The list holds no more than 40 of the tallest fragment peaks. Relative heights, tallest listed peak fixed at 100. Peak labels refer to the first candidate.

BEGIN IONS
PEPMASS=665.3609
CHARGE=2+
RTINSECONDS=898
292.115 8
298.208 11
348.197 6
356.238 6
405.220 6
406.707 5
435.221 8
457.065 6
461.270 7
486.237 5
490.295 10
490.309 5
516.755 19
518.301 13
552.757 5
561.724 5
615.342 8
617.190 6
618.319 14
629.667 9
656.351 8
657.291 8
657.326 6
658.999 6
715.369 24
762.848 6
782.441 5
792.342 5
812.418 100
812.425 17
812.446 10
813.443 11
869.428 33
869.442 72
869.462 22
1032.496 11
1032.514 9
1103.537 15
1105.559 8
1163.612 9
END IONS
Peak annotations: 298.208 [b3], 406.707 [y8^2], 435.221 [y9^2], 461.270 [b4], 516.755 [y10^2], 518.301 [b5], 615.342 [b6], 618.319 [y6], 656.351 [precursor-18^2], 715.369 [y7], 812.425 [y8], 869.442 [y9], 1032.514 [y10], 1103.537 [y11]
Best hit: ILAYGPPPTSGTR [0.99]
Chemical formula: C60H96N16O18
Monoisotopic mass: 1328.7089 Da
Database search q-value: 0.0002
Source protein: Phosphate ABC transporter substrate-binding protein (CA606_03795, A0A290MHJ0)
Residues: 165-177
Taxon: Caulobacter vibrioides

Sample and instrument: Species sampled: Caulobacter vibrioides. Recorded for this sample: material: whole cells (total protein fraction). The digesting enzyme was trypsin. What were the spectra measured on? timsTOF Pro.